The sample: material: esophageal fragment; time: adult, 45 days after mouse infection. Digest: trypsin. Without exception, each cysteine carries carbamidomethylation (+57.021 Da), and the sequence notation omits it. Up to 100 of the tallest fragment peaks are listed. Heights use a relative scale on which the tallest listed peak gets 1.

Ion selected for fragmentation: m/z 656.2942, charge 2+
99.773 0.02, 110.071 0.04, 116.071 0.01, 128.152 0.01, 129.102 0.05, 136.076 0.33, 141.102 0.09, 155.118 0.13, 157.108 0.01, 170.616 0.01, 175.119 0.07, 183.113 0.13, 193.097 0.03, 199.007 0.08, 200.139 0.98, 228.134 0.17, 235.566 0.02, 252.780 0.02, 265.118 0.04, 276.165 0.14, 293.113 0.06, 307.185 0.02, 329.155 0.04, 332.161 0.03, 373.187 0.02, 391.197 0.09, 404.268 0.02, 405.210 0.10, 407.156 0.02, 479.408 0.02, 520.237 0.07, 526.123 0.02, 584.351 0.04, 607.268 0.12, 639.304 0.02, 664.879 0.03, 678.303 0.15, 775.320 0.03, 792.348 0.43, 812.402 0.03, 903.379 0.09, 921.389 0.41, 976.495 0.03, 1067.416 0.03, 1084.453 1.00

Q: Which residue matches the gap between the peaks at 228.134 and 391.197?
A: For a gap of 163.063, the match is tyrosine (Y), with residue mass 163.063.

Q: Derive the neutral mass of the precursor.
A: 1310.574 Da, where the mass equals 2 times (m/z − 1.00728).

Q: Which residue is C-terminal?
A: R (arginine).

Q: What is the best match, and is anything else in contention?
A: NIYENASDETR (very strong)

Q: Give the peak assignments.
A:
- 175.119: y1
- 276.165: y2
- 405.210: y3
- 607.268: y5
- 678.303: y6
- 921.389: y8
- 1084.453: y9
- 228.134: b2
- 391.197: b3
- 520.237: b4
- 792.348: b7
- 157.108: y1-H2O
- 903.379: y8-H2O
- 1067.416: y9-NH3
- 373.187: b3-H2O
- 775.320: b7-NH3
- 200.139: a2
- 265.118: int YE-CO
- 293.113: int YE
- 407.156: int YEN
- 136.076: imm Y

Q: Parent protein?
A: Putative chaperone binding protein (A0A3Q0KC80), residues 148 to 158.